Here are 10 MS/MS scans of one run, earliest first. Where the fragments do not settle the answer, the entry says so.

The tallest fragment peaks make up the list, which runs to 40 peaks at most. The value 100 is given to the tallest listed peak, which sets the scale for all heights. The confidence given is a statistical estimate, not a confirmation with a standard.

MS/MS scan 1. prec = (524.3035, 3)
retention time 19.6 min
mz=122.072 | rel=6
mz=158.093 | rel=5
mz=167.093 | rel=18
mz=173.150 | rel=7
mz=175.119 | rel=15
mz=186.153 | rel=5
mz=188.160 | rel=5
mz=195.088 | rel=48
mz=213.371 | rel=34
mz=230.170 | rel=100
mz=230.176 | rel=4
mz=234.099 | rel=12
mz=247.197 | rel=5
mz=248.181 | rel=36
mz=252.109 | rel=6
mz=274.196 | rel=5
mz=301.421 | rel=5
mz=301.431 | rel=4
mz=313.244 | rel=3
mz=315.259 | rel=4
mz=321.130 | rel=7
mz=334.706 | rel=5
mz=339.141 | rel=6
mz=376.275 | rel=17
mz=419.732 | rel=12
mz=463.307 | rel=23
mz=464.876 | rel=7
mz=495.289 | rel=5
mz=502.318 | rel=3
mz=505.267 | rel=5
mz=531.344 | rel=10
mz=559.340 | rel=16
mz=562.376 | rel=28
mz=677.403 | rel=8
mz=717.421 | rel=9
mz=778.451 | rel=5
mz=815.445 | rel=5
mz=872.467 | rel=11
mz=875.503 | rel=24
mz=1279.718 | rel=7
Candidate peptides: {"HGGSK[TMT6plex]PTDVSK[TMT6plex]": "99%"}
Precursor error: +0.4 ppm; Bonds covered: 10 of 10; Source protein: Protein piccolo (Pclo, Q9QYX7); Residues whose order the peaks leave open: none
Assignments: intact tag 230.170 | b(2) 195.088 | y(3) 562.376 | y(6) 875.503 | y(2) 463.307 | a(2) 167.093 | y(1) 376.275 | internal GGSK[TMT6plex] 559.340 | b(3)-H2O 234.099 | y(10)^2+ 717.421 | y(4) 677.403 | b(4)-H2O 321.130 | b(3) 252.109 | b(4) 339.141 | b(8)^2+ 505.267 | y(5) 778.451 | internal GSK[TMT6plex] 502.318

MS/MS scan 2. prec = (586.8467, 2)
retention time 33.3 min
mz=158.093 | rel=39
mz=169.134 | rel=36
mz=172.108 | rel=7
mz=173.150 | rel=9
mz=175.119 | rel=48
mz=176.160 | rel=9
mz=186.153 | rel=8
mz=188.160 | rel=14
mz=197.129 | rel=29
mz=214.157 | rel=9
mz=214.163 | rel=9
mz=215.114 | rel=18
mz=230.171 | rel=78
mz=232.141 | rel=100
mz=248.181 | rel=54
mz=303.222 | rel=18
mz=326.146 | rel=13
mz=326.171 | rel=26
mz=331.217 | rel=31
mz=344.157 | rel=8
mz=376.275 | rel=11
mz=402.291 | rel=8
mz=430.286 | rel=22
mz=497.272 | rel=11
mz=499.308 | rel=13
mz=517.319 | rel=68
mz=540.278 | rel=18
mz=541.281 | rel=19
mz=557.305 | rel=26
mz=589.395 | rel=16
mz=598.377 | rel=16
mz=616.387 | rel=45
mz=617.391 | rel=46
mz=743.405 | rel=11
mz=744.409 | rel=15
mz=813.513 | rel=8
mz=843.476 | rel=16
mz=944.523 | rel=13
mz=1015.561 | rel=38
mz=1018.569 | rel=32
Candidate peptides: {"[TMT6plex]-TVSVPVEGR": "99%"}
Precursor error: +2.1 ppm; Bonds covered: 6 of 8; Source protein: Ras/Rap GTPase-activating protein SynGAP (Syngap1, F6SEU4); Residues whose order the peaks leave open: P5-E7
Assignments: y(2) 232.141 | intact tag 230.171 | b(3) 517.319 | y(1) 175.119 | b(4) 616.387 | y(1)-NH3 158.093 | internal VP-CO 169.134 | b(1) 331.217 | internal VP 197.129 | internal PVE 326.171 | y(5) 557.305 | b(2) 430.286 | a(1) 303.222 | y(5)-NH3 540.278 | y(2)-NH3 215.114 | b(4)-H2O 598.377 | b(3)-H2O 499.308 | y(7) 743.405 | y(3)-NH3 344.157 | a(2) 402.291

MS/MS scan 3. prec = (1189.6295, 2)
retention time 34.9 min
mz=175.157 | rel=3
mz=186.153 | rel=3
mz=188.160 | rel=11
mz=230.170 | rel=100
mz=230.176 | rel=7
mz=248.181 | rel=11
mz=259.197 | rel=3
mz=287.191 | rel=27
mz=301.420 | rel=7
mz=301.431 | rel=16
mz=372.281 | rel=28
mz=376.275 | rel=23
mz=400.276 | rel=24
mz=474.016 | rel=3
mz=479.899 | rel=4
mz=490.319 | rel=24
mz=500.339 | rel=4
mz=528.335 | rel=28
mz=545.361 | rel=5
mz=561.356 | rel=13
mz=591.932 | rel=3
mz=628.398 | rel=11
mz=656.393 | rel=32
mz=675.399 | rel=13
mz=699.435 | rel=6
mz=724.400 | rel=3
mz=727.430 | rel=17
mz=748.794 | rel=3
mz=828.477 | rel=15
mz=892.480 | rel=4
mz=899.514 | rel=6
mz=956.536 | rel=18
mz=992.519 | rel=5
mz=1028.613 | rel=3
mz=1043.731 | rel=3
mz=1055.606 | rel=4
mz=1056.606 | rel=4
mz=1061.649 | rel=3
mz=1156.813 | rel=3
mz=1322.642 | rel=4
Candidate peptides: {"[TMT6plex]-GIQQATAGVSQDTSENANK[TMT6plex] picked at isotope +1": "99%"}
Bonds covered: 14 of 18; Source protein: Glucocorticoid receptor (Nr3c1, P06537); Residues whose order the peaks leave open: S10-D12, T13-E15
Assignments: intact tag 230.170 | b(4) 656.393 | b(3) 528.335 | a(2) 372.281 | b(1) 287.191 | b(2) 400.276 | y(2) 490.319 | y(1) 376.275 | b(8) 956.536 | b(5) 727.430 | b(6) 828.477 | y(4) 675.399 | y(3) 561.356 | a(4) 628.398 | b(7) 899.514 | a(5) 699.435 | y(7) 992.519 | y(10) 1322.642 | b(9) isotope 1056.606 | b(9) 1055.606 | a(3) 500.339 | a(1) 259.197

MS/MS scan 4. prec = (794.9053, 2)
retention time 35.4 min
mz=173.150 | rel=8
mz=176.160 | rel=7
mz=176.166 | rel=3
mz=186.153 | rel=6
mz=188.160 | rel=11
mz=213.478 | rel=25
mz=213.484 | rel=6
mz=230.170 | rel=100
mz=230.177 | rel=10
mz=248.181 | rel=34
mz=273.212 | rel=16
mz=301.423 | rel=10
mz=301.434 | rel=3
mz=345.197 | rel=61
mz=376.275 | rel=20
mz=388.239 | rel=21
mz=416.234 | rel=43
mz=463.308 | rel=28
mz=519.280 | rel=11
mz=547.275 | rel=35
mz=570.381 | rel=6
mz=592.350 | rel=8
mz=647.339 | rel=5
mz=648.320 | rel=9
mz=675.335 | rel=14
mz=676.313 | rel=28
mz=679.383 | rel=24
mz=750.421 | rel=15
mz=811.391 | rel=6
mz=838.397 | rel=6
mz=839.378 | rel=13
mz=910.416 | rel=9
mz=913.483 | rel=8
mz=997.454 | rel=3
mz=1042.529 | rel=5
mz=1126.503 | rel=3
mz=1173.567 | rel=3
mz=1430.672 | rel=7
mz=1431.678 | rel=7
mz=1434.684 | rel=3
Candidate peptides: {"[TMT6plex]-DAMQ[Deamidated]YASESK[TMT6plex]": "99%"}
Precursor error: +6.6 ppm; Bonds covered: 9 of 9; Residues whose order the peaks leave open: none
Assignments: intact tag 230.170 | b(1) 345.197 | b(2) 416.234 | b(3) 547.275 | y(2) 463.308 | b(4) 676.313 | y(4) 679.383 | a(2) 388.239 | y(1) 376.275 | y(5) 750.421 | b(5) 839.378 | a(3) 519.280 | b(6) 910.416 | a(4) 648.320 | y(3) 592.350 | y(6) 913.483 | a(5) 811.391 | y(7) 1042.529 | b(7) 997.454 | b(8) 1126.503 | y(8) 1173.567

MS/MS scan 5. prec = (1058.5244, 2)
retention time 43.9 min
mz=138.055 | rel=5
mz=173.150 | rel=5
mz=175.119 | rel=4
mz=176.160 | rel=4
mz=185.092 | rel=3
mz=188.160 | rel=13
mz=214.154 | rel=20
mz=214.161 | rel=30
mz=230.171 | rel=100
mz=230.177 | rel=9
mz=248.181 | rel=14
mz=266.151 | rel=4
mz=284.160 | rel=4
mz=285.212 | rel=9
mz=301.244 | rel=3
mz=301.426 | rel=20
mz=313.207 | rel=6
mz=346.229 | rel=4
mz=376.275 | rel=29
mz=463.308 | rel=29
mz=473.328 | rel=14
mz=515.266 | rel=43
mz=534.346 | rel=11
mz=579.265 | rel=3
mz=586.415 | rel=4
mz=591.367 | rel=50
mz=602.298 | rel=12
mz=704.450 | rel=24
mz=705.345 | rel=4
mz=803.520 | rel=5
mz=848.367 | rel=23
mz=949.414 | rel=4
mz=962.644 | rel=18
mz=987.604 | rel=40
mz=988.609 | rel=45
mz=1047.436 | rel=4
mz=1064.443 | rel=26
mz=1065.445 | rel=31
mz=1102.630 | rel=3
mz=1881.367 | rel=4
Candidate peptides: {"[TMT6plex]-M[Oxidation]SDSMDTDPSVLGASK[TMT6plex] picked at isotope +1": "95%"}
Bonds covered: 9 of 15; Source protein: Ras-related protein Rab-3B (Rab3b, Q9CZT8); Residues whose order the peaks leave open: M1-D3, S4-T7, P9-S10
Assignments: intact tag 230.171 | y(4) 591.367 | y(8) isotope 988.609 | b(3)-CH4SO 515.266 | y(8) 987.604 | b(8)-CH4SO isotope 1065.445 | y(1) 376.275 | y(2) 463.308 | b(8)-CH4SO 1064.443 | y(5) 704.450 | b(6)-CH4SO 848.367 | b(4)-CH4SO 602.298 | y(3) 534.346 | y(6) 803.520 | b(7)-CH4SO 949.414 | internal PSV-H2O 266.151 | internal PSV 284.160 | y(9) 1102.630 | b(3) 579.265

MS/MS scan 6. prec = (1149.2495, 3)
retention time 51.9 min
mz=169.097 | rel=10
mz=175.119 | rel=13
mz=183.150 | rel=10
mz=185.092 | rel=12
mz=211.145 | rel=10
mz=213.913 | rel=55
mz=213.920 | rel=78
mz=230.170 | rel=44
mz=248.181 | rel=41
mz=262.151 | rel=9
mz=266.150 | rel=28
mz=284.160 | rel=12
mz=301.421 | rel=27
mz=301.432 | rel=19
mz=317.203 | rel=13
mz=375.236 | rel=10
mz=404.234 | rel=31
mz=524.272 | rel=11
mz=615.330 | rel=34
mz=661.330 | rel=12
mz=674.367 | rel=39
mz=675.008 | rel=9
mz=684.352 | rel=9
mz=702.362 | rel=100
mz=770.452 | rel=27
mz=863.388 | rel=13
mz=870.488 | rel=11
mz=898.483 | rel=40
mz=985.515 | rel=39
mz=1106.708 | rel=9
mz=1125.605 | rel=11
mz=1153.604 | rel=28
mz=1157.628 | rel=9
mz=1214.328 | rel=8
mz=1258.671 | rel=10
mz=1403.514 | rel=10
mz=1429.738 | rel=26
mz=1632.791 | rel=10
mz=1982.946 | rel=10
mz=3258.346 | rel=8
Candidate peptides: {"[TMT6plex]-SSPGGSPVSPAPPLTDHSDGNTGGSSVGPQLLSR picked at isotope +1": "90%"}
Bonds covered: 14 of 33; Source protein: Inactive tyrosine-protein kinase PRAG1 (Prag1, Q571I4); Residues whose order the peaks leave open: P3-G5, P7-V8, P10-A11, P12-D19, G20-N21, G23-V27, G28-L31
Assignments: b(6) 702.362 | intact tag 230.170 | b(8) 898.483 | b(9) 985.515 | a(6) 674.367 | b(5) 615.330 | b(2) 404.234 | b(11) 1153.604 | internal PAP 266.150 | y(7) 770.452 | y(15) 1429.738 | b(1) 317.203 | y(1) 175.119 | internal SPV 284.160 | internal PPLTDH 661.330 | internal SP 185.092 | internal PPLTD 524.272 | a(8) 870.488 | a(11) 1125.605 | y(3) 375.236 | y(13) 1258.671 | internal PL-CO 183.150 | internal PL 211.145 | internal PA 169.097 | y(2) 262.151 | y(12) 1157.628 | b(6)-H2O 684.352

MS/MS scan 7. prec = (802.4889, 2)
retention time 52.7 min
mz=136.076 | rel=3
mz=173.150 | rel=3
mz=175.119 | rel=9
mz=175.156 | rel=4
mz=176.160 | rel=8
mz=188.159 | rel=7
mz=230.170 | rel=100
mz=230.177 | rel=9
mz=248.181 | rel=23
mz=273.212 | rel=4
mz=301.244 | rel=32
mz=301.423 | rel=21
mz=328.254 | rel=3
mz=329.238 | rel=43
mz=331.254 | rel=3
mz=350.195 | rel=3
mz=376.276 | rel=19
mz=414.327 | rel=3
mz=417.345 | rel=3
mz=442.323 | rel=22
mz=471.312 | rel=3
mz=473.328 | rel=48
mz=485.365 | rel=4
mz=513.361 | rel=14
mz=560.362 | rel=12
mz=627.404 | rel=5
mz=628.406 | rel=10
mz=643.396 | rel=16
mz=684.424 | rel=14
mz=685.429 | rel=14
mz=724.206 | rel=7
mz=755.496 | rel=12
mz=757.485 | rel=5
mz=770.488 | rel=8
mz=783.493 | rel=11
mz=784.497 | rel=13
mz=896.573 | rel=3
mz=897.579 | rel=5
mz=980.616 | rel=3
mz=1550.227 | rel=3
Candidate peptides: {"[TMT6plex]-VLANGVLM[Oxidation]SPK[TMT6plex] picked at isotope +1": "99%"}
Bonds covered: 10 of 10; Source protein: Serine/threonine-protein kinase LMTK3 (Lmtk3, Q5XJV6); Residues whose order the peaks leave open: none
Assignments: intact tag 230.170 | y(2) 473.328 | b(1) 329.238 | a(1) 301.244 | b(2) 442.323 | y(1) 376.276 | y(4)-CH4SO 643.396 | b(5) isotope 685.429 | b(5) 684.424 | b(3) 513.361 | b(6) isotope 784.497 | a(6) 755.496 | y(3) 560.362 | b(6) 783.493 | b(4) isotope 628.406 | b(4) 627.404 | b(7) isotope 897.579 | a(3) 485.365 | b(7) 896.573 | a(2) 414.327

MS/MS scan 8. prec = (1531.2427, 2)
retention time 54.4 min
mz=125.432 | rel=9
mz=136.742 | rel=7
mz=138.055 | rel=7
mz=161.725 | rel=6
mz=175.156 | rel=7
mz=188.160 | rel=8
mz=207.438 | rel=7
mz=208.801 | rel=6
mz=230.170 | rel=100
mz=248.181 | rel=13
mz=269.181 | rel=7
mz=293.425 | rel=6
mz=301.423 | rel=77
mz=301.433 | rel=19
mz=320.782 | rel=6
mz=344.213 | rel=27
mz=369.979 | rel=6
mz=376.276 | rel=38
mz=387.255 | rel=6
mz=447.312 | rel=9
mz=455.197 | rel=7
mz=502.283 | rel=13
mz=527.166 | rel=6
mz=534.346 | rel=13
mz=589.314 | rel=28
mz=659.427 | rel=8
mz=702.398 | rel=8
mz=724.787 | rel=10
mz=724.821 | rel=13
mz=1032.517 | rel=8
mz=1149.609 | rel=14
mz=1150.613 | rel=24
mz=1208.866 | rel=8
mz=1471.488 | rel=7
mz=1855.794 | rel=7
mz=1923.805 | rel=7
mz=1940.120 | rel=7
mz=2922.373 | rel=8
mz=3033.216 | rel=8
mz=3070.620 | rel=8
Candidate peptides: {"[TMT6plex]-NASSISQDSWEQNYAPGEGFQSAK[TMT6plex] picked at isotope +2": "70%", "[TMT6plex]-NASSISQDSWEQN[Deamidated]YAPGEGFQSAK[TMT6plex] picked at isotope +1": "15%", "[TMT6plex]-NASSISQDSWEQ[Deamidated]NYAPGEGFQSAK[TMT6plex] picked at isotope +1": "5%"}
Source protein: Partitioning defective 3 homolog (Pard3, Q99NH2)
Assignments for the first candidate: intact tag 230.170 | y(1) 376.276 | b(4) 589.314 | b(1) 344.213 | y(9) isotope 1150.613 | y(9) 1149.609 | y(3) 534.346 | b(3) 502.283 | y(2) 447.312 | b(5) 702.398 | b(8) 1032.517 | a(2) 387.255

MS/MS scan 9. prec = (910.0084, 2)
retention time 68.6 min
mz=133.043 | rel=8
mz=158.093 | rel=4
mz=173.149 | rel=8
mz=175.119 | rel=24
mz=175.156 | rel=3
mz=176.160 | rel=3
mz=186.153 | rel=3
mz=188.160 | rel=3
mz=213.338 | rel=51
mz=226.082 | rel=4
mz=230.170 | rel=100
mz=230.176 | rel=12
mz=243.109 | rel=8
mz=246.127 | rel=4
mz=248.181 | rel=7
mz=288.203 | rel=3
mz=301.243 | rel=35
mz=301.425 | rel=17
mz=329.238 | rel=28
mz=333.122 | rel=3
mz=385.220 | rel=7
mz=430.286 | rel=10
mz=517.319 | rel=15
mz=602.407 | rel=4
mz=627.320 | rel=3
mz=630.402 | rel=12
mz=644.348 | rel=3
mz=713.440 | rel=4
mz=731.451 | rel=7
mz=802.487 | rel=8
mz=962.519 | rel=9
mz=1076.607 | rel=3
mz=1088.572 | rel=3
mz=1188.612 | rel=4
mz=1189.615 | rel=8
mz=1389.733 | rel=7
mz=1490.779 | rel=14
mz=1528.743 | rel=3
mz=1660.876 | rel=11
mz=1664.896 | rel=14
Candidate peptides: {"[TMT6plex]-VTSLTAC[Carbamidomethyl]LVNQNLR picked at isotope +1": "60%"}
Assignments: intact tag 230.170 | a(1) 301.243 | b(1) 329.238 | y(1) 175.119 | b(3) 517.319 | b(4) 630.402 | b(2) 430.286 | b(7) 962.519 | b(6) 802.487 | Imm-C(cam) 133.043 | y(10) isotope 1189.615 | b(5) 731.451 | y(3)-NH3 385.220 | y(10) 1188.612 | y(1)-NH3 158.093 | a(4) 602.407 | b(5)-H2O 713.440 | y(5)-NH3 627.320 | y(5) 644.348 | internal TAC[Carbamidomethyl] 333.122 | y(2) 288.203

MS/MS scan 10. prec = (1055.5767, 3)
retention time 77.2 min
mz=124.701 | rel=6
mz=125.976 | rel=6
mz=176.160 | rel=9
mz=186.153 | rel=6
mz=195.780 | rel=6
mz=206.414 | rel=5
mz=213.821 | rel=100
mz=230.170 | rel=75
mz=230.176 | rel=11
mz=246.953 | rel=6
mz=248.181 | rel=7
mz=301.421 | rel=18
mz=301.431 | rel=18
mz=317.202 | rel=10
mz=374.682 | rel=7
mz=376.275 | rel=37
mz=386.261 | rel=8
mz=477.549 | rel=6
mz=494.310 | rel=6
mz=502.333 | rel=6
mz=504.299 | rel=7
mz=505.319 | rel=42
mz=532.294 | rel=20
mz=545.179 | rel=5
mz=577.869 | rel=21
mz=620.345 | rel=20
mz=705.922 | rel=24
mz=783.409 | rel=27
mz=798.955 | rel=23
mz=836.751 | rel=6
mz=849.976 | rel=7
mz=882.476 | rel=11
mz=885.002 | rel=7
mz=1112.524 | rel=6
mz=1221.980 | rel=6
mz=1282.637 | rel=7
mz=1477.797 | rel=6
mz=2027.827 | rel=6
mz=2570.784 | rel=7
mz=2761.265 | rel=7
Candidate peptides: {"[TMT6plex]-SSQPK[TMT6plex]PVIDADTALGIDDVYDEK[TMT6plex] picked at isotope +1": "99%"}
Bonds covered: 12 of 22; Source protein: Potassium voltage-gated channel subfamily KQT member 5 (Kcnq5, Q9JK45); Residues whose order the peaks leave open: S2-Q3, P4-D9, A10-D11, T12-A13, G15-I16
Assignments: intact tag 230.170 | y(2) 505.319 | y(1) 376.275 | y(4) 783.409 | b(9)^2+ 705.922 | b(11)^2+ 798.955 | y(3) 620.345 | b(3) 532.294 | y(5) 882.476 | b(1) 317.202 | a(3) 504.299 | y(9) 1282.637 | b(13)^2+ 885.002 | y(7) 1112.524

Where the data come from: The sample analysed here came from Mus musculus. Sample conditions: run type: fraction series; material: hippocampus; time: 12 months of age; extract: RIPA-insoluble fraction (8 M urea, 2% SDS); tmt mix: wild type and N40K transgenic; fraction: 36. The protease used was trypsin. Spectra from Q Exactive HF, fragmentation method HCD.